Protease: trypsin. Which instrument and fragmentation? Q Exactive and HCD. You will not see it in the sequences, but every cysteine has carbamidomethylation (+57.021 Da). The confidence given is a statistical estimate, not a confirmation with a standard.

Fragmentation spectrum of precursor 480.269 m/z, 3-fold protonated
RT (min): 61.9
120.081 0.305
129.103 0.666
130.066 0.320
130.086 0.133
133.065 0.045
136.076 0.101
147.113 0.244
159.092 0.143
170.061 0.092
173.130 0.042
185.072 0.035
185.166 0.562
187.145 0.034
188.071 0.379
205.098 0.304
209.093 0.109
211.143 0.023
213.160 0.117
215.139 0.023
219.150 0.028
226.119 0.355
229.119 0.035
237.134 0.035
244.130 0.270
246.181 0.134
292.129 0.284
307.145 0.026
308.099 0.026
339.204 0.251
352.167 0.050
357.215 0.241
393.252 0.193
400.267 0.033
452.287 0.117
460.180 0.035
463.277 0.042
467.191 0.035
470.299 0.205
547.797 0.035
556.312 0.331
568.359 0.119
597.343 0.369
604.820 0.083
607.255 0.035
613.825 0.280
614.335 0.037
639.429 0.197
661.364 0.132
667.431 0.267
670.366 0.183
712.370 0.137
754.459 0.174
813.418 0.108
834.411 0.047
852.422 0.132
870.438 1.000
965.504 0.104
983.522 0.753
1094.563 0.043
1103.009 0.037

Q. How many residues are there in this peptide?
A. It contains 13 residues.

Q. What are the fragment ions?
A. 870.438 = y8, 983.522 = y9, 129.103 = y1-H2O, 185.166 = a2, 597.343 = y5, 556.312 = y10²⁺, 120.081 = F immonium, 205.098 = internal GF, 613.825 = y11²⁺, 244.130 = internal DK, 147.113 = y1, 357.215 = internal LDK, 470.299 = internal LDKL, 393.252 = y3, 670.366 = y12²⁺, 712.370 = y6, 246.181 = y2, 130.086 = y1-NH3, 661.364 = y12-H2O²⁺, 852.422 = y8-H2O, 213.160 = b2, 813.418 = y7, 965.504 = y9-H2O, 604.820 = y11-H2O²⁺, 352.167 = internal GFF, 547.797 = y10-NH3²⁺, 229.119 = internal LD, 467.191 = internal DGFF

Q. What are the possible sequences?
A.
  VLDKLGTDGFFVK (99%)

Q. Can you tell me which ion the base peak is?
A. It is y8 at m/z 870.438: the last 8 residues (GTDGFFVK), charge 1+.

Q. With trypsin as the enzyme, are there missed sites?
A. 1 in total, after K4.

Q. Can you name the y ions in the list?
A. y1, y2, y3, y5, y6, y7, y8, y9, y10, y11 and y12.

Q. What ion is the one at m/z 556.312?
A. m/z: 556.312 | Ion: y10²⁺ | Description: the last 10 residues (KLGTDGFFVK), charge 2+